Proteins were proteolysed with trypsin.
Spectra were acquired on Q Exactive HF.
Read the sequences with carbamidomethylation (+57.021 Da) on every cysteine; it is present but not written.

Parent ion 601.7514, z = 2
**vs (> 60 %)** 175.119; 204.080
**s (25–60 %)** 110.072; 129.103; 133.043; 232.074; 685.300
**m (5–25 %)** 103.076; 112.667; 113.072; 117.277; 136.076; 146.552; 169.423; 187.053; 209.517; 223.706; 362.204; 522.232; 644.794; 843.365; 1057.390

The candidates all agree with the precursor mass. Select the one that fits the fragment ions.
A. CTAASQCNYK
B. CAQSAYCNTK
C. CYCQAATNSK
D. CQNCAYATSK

Choice B (CAQSAYCNTK). b and y ions with a match: 0 for A, 5 for B, 0 for C and 0 for D.

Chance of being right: 99%
Marked peaks: 129.103: y1-H2O; 133.043: a1; 136.076: Y immonium; 204.080: a2; 232.074: b2; 362.204: y3; 522.232: y4; 685.300: y5; 843.365: y7